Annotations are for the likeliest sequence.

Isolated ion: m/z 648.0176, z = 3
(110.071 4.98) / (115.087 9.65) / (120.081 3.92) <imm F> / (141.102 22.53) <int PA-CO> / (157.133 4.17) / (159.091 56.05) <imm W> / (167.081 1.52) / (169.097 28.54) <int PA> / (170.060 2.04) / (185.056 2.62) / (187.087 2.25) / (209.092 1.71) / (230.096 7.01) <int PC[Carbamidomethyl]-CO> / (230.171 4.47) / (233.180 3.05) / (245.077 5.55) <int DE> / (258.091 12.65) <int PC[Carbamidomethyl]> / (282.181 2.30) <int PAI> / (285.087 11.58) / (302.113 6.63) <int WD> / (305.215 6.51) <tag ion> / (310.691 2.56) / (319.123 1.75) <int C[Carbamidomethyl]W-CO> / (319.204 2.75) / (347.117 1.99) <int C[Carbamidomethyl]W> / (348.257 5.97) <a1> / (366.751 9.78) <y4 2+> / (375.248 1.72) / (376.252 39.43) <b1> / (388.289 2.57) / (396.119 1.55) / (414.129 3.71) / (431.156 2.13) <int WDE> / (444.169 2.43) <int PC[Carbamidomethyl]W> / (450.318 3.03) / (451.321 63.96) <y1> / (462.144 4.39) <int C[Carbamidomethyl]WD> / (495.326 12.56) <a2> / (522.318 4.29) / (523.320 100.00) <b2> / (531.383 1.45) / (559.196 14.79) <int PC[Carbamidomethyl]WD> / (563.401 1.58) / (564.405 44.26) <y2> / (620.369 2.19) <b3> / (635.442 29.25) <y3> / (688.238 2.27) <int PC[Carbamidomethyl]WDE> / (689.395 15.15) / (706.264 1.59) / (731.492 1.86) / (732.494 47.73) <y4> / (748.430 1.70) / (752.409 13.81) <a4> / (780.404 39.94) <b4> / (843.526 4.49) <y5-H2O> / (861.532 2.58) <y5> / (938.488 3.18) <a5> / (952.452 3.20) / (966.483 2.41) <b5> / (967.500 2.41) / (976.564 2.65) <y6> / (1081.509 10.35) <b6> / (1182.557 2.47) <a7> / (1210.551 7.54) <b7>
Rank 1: [TMTpro]-AFPC[Carbamidomethyl]WDEPAIK[TMTpro], 0.99
Mods: a TMTpro tag on the N-terminus, carbamidomethylation on C4 and a TMTpro tag on K11
Elemental formula: C78[13C]14H138N16[15N]4O23S
Monoisotopic mass: 1941.0316 Da
Share of listed intensity explained: 86%
Protein match: Puromycin-sensitive aminopeptidase (NPEPPS, P55786)
Residues: 187-197
Precursor neutral mass: 1941.031 Da
Stretches of unproven order: none

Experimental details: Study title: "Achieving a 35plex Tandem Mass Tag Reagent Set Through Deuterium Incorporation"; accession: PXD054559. Organism(s): Homo sapiens. Digestion protease: trypsin. Method used for fragmentation: HCD.